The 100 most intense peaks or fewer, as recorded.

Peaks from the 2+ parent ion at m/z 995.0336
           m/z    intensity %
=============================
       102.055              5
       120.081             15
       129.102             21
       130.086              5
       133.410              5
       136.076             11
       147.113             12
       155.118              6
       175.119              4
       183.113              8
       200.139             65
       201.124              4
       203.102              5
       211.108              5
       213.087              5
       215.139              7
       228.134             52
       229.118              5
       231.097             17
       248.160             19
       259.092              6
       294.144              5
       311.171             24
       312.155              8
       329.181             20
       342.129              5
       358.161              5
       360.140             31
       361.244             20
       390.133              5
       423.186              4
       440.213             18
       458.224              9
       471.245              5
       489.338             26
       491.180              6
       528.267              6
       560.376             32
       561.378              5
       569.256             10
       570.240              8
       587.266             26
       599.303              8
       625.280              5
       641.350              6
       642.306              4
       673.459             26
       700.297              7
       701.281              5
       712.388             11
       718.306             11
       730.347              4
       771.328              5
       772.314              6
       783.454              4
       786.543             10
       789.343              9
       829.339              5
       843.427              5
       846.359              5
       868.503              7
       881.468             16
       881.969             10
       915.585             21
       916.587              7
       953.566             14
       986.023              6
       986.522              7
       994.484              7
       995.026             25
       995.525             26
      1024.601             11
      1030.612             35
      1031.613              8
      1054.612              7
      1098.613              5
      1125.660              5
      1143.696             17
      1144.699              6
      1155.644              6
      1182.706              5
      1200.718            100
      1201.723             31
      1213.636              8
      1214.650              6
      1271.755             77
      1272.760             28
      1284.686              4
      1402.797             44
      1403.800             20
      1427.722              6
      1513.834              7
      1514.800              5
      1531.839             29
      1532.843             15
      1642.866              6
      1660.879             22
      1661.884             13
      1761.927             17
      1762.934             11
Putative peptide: NLTEEMAGLDEIIAKLTK
Confidence in the match: secure, 99%
PTMs: none; Calculated monoisotopic mass: 1988.0500 Da; Cleavages seen: 16 of 17; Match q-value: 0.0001; Precursor neutral mass: 1988.053 Da; Residues whose order the peaks leave open: N1-L2
Peak annotations: 147.113 y1, 248.160 y2, 361.244 y3, 489.338 y4, 560.376 y5, 673.459 y6, 786.543 y7, 915.585 y8, 1030.612 y9, 1143.696 y10, 1200.718 y11, 1271.755 y12, 1402.797 y13, 1531.839 y14, 1660.879 y15, 1761.927 y16, 881.468 y16++, 228.134 b2, 329.181 b3, 458.224 b4, 587.266 b5, 718.306 b6, 789.343 b7, 846.359 b8, 129.102 y1-H2O, 130.086 y1-NH3, 1182.706 y11-H2O, 1513.834 y14-H2O, 1514.800 y14-NH3, 1642.866 y15-H2O, 211.108 b2-NH3, 311.171 b3-H2O, 312.155 b3-NH3, 440.213 b4-H2O, 569.256 b5-H2O, 570.240 b5-NH3, 700.297 b6-H2O, 701.281 b6-NH3, 771.328 b7-H2O, 772.314 b7-NH3, 829.339 b8-NH3, 200.139 a2, 986.023 prec-H2O++, 995.026 prec++, 201.124 internal LD-CO, 203.102 internal TE-CO, 213.087 internal TE-H2O, 215.139 internal LT, 229.118 internal LD, 231.097 internal TE, 259.092 internal EE, 342.129 internal TEE-H2O, 358.161 internal LDE, 360.140 internal TEE, 390.133 internal EEM, 471.245 internal LDEI, 491.180 internal TEEM, 102.055 E immonium, 561.378 y5 M+1, 881.969 y16++ M+1, 916.587 y8 M+1, 986.522 prec-H2O++ M+1, 995.525 prec++ M+1, 1031.613 y9 M+1, 1144.699 y10 M+1, 1201.723 y11 M+1, 1272.760 y12 M+1, 1403.800 y13 M+1, 1532.843 y14 M+1, 1661.884 y15 M+1, 1762.934 y16 M+1

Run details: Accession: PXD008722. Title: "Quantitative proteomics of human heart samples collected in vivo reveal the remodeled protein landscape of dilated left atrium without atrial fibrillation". Sample from Homo sapiens. The digest was prepared with trypsin. MS2 spectra: HCD, acquired on Q Exactive.